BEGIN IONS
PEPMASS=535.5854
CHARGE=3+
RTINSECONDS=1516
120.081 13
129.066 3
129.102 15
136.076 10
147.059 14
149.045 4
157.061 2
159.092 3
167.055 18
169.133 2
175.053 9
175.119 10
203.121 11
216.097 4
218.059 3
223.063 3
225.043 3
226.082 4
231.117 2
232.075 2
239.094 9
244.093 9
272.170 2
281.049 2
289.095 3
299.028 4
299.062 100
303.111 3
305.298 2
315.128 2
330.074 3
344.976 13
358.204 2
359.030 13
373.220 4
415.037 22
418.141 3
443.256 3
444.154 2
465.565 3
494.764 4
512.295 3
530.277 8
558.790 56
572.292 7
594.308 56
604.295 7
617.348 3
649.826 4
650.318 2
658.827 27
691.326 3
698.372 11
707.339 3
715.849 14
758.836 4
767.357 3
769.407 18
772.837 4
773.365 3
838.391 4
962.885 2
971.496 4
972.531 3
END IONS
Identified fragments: 175.119: y1 | 272.170: y2 | 373.220: y3 | 358.204: y5(2+) | 443.256: y7(2+) | 494.764: y8(2+) | 530.277: y9(2+) | 558.790: y10(2+) | 594.308: y11(2+) | 658.827: y12(2+) | 715.849: y13(2+) | 767.357: y14(2+) | 175.053: b2 | 289.095: b3 | 418.141: b4 | 512.295: y4-NH3 | 698.372: y5-NH3 | 769.407: y6-NH3 | 971.496: y8-NH3 | 649.826: y12-H2O(2+) | 650.318: y12-NH3(2+) | 707.339: y13-NH3(2+) | 758.836: y14-NH3(2+) | 147.059: a2 | 129.066: internal AG | 216.097: internal NE-CO | 218.059: internal CN | 226.082: internal NE-H2O | 232.075: internal GAC | 244.093: internal NE | 303.111: internal AGAC | 315.128: internal NEA | 159.092: Imm-W
Proposed peptides:
1. ACNEAGACVAWRTPR	confident
Modifications: none | Precursor error: -0.2 ppm | Intensity explained: 51% | Neutral mass: 1603.734 Da

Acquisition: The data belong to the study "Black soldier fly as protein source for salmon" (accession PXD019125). The sample was sourced from Salmo salar. Sample details: material: skin mucus; time: 7 weeks of feeding. Protein cleavage by trypsin. The instrument in this experiment was Q Exactive; ions were fragmented by HCD.